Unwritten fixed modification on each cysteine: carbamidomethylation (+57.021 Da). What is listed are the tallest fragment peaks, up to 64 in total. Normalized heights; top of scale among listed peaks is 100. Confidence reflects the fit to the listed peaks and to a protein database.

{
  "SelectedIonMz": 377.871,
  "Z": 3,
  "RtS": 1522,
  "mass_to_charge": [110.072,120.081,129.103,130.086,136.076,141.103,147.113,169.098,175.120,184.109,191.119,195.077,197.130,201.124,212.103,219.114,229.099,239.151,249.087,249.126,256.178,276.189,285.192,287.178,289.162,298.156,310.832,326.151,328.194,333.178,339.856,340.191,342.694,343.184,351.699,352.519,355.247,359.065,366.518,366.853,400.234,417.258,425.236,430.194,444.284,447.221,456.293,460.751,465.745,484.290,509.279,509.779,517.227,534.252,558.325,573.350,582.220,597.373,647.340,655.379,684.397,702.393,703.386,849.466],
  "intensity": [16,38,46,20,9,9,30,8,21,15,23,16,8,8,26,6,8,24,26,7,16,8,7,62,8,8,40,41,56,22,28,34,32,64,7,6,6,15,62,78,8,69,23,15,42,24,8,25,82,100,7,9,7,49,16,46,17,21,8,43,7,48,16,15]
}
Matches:
  NPAFEGVNRK (prob. 99%)
Molecular formula: C49H78N16O15
Matched intensity: 40%
Bonds covered: 7 of 9
Precursor neutral mass: 1130.591 Da
Peaks accounted for: 120.081 imm F; 129.103 y1-H2O; 130.086 y1-NH3; 147.113 y1; 184.109 a2; 195.077 b2-NH3; 212.103 b2; 287.178 y5++; 339.856 y9+++; 340.191 y9+++ M+1; 342.694 y6-H2O++; 343.184 y6-NH3++; 351.699 y6++; 400.234 y3-NH3; 417.258 y3; 425.236 y7++; 460.751 y8++; 509.279 y9++; 509.779 y9++ M+1; 573.350 y5; 702.393 y6; 849.466 y7

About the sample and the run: Source organism: Homo sapiens. Digestion protease: trypsin. Peptide fragmentation: HCD.